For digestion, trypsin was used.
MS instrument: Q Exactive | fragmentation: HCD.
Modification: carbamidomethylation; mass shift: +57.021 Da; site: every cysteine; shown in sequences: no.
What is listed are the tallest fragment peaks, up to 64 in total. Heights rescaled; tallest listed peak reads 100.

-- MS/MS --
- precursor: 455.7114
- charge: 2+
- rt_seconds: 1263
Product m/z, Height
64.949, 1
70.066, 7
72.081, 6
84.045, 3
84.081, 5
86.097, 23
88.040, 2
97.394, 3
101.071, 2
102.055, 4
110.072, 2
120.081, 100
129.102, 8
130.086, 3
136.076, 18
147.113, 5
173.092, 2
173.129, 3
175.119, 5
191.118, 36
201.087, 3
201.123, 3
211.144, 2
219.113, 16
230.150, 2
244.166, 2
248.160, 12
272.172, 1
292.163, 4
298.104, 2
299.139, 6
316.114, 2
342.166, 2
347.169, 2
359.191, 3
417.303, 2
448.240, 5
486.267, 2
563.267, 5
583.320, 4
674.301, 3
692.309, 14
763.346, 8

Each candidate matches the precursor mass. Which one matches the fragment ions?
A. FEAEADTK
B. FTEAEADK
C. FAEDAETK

Select C (FAEDAETK).

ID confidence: 99%
Labelled peaks: y1 (147.113); y2 (248.160); y4 (448.240); y5 (563.267); y6 (692.309); y7 (763.346); b2 (219.113); y1-H2O (129.102); y1-NH3 (130.086); y2-H2O (230.150); y3-H2O (359.191); y6-H2O (674.301); a2 (191.118); internal AE-CO (173.092); internal AE (201.087); internal AED-H2O (298.104); internal AED (316.114); E-H2O immonium (84.045); K-NH3 immonium (84.081); D immonium (88.040); E immonium (102.055); F immonium (120.081)